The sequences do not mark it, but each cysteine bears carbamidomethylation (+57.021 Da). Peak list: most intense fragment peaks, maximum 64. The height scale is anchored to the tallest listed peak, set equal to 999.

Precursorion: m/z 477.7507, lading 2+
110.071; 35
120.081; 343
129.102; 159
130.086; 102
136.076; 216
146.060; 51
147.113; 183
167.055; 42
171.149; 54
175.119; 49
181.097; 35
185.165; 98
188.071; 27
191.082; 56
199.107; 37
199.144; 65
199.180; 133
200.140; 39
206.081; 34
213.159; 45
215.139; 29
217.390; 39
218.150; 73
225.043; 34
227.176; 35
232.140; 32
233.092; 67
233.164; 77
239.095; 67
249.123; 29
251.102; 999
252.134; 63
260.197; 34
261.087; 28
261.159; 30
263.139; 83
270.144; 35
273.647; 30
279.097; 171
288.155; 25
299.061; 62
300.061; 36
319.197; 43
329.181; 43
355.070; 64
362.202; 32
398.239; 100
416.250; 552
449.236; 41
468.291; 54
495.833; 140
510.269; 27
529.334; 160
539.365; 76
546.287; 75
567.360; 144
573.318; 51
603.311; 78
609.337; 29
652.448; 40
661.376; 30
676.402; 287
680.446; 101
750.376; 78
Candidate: DYFLPTAK
ID confidence: 99%
Chemical formula: C46H67N9O13; Bond coverage: 6 of 7; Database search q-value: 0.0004; Protein's organism: Phaffia rhodozyma
Identified fragments:
ion	m/z
y1	147.113
y2	218.150
y3	319.197
y4	416.250
y5	529.334
y6	676.402
b2	279.097
y1-H2O	129.102
y1-NH3	130.086
y2-H2O	200.140
y4-H2O	398.239
b2-H2O	261.087
a2	251.102
PT-H2O internal	181.097
PT internal	199.107
FL-CO internal	233.164
PTA-H2O internal	252.134
FL internal	261.159
PTA internal	270.144
immonium F	120.081
immonium Y	136.076

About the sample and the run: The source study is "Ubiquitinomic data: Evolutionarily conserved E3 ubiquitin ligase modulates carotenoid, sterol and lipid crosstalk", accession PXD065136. The sample was taken from Phaffia rhodozyma. Sample details: strain: CBS 6938; genotype: wild type; material: cells; time: 12 h culture; extract: K-ε-GG ubiquitin remnant peptide enrichment. Digest: trypsin. Measured on Q Exactive HF-X (HCD).